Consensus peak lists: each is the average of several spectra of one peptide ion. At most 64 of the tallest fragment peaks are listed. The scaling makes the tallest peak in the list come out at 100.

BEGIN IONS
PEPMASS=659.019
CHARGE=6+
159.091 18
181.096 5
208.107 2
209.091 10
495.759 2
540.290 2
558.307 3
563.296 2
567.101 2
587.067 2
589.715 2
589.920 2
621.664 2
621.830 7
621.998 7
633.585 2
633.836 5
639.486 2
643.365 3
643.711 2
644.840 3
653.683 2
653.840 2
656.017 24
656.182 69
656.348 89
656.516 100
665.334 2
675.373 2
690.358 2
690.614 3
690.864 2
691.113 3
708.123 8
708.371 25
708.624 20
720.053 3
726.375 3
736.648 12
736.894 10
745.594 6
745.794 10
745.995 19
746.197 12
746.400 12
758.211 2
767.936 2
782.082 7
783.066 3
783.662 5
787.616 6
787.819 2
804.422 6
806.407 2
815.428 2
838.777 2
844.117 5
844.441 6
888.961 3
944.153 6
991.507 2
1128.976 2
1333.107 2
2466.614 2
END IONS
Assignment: QPPGKALEWLADIWWDDKKHYNPSLKDRLTISK
Confidence in the match: 0.60
Runners-up: something else, 0.40
Interpreted peaks: 767.936 = y13(2+), 643.365 = y16(3+) +KKH, 720.053 = y18(3+) +DD, 782.082 = y19(3+) +W, 844.117 = y20(3+) +W, 653.840 = b12(2+), 208.107 = b2-H2O, 209.091 = b2-NH3, 675.373 = b7-NH3, 804.422 = b8-NH3, 495.759 = b9-NH3(2+), 644.840 = b12-H2O(2+), 656.017 = parent-H2O(6+), 656.182 = parent-NH3(6+), 159.091 = imm W, 656.348 = parent-NH3(6+) iso1, 656.516 = parent-NH3(6+) iso2, 844.441 = y20(3+) iso1

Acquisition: Fragmentation | HCD.